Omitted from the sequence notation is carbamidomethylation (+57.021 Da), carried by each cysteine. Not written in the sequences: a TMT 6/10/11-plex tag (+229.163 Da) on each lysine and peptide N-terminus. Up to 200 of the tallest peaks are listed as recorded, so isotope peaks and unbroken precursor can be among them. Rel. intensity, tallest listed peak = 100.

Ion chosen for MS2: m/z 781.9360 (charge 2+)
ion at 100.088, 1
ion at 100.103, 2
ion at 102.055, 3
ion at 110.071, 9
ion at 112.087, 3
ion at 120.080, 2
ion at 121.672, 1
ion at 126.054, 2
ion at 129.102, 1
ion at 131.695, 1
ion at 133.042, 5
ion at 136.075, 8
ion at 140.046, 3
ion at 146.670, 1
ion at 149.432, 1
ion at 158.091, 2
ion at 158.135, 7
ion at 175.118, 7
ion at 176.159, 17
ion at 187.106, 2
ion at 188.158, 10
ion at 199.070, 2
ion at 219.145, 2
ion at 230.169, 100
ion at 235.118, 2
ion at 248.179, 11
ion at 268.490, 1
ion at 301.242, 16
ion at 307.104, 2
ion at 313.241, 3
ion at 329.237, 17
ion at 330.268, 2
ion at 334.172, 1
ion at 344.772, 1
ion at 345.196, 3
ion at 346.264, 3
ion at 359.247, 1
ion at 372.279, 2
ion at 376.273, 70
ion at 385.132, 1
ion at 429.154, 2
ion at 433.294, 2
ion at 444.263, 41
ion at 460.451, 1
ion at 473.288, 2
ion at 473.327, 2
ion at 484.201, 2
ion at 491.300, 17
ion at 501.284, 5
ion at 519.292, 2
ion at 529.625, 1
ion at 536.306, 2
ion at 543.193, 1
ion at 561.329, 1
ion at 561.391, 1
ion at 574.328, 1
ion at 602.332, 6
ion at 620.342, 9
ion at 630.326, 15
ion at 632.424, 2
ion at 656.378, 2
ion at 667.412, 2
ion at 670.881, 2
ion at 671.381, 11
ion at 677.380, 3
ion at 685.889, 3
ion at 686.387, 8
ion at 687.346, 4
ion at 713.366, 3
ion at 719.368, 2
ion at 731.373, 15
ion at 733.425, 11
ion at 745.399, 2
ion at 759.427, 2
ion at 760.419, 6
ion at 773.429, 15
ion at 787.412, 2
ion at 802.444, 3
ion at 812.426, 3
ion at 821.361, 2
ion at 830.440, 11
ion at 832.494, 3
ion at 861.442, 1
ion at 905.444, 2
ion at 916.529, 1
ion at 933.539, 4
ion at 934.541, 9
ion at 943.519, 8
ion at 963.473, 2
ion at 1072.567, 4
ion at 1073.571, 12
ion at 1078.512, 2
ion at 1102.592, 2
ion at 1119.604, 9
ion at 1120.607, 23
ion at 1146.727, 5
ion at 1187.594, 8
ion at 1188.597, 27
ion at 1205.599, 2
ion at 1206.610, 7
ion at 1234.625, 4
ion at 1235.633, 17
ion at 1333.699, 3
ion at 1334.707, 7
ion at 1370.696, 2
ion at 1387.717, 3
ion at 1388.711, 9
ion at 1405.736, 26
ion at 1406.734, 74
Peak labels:
376.273  y1
491.300  y2
620.342  y3
733.425  y4
832.494  y5
933.539  y6
1119.604  y8
1234.625  y9
329.237  b1
444.263  b2
501.284  b3
630.326  b4
731.373  b5
830.440  b6
943.519  b7
1072.567  b8
1187.594  b9
359.247  y1-NH3
602.332  y3-H2O
713.366  b5-H2O
812.426  b6-H2O
301.242  a1
473.288  a3
802.444  a6
102.055  E immonium
230.169  tag ion
Putative IDs:
- VDGETVLEDK (confidence 0.99)
Modified residues: only the fixed ones
Calculated monoisotopic mass: 1561.8605 Da
Explained intensity: 47%
Precursor neutral mass: 1561.857 Da

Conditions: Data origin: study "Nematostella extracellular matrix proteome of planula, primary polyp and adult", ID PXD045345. Sample species: Nematostella vectensis. Sample details: material: decellularized mesoglea (extracellular matrix). Protease used: trypsin. Data acquired on Q Exactive.